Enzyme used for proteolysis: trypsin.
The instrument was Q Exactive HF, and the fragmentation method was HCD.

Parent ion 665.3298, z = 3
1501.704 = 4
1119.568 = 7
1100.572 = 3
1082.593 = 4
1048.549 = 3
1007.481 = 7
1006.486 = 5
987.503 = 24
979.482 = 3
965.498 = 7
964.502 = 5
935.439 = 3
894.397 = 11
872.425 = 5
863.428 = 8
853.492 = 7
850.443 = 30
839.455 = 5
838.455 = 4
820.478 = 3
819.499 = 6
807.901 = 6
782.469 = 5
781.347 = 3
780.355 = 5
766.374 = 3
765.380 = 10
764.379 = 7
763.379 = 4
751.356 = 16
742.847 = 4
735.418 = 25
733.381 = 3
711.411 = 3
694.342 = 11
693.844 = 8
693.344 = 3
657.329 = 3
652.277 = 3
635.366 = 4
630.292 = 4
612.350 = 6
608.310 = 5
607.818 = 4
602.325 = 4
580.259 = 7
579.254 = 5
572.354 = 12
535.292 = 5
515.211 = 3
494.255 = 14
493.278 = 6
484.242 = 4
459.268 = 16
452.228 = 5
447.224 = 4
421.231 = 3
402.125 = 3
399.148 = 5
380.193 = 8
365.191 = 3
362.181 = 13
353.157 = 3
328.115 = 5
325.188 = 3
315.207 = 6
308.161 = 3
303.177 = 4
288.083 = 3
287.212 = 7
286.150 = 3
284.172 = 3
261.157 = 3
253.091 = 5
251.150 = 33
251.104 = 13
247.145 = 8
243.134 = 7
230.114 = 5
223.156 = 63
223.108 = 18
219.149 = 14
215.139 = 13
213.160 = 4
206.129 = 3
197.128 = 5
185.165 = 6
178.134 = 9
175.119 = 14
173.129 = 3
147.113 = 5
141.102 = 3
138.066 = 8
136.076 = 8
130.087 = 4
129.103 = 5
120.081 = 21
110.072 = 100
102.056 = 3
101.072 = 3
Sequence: HIEIN[+0.9840]GDNLHDYLGVQR
Certainty: 0.99
Other contenders: none
Chemical formula: C86H132N26O29; Calculated monoisotopic mass: 1992.9654 Da; Error: +1.1 ppm; Matched intensity: 61%; Cleavages seen: 13 of 16; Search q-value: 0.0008; Measured neutral mass: 1992.968 Da
What each peak is: Q immonium (101.072), E immonium (102.056), H immonium (110.072), Y immonium (136.076), y1 (175.119), int(IE-CO) (215.139), a2 (223.156), int(IE) (243.134), b4(2+) (247.145), b2 (251.150), int(HD) (253.091), y2-NH3 (286.150), int(N[+0.9840]GD) (288.083), y2 (303.177), b3-H2O (362.181), int(NLH) (365.191), b3 (380.193), int(N[+0.9840]GDN) (402.125), y4 (459.268), b4 (493.278), y8(2+) (494.255), y5 (572.354), y10(2+) (607.818), b5 (608.310), b11(2+) (630.292), y12(2+) (693.844), y12(2+) iso1 (694.342), y6 (735.418), y13-NH3(2+) (742.847), y13(2+) (751.356), b7 (780.355), y14(2+) (807.901), y7 (850.443), y15(2+) (872.425), b8 (894.397), a9 (979.482), y8 (987.503), b9 (1007.481), y13 (1501.704)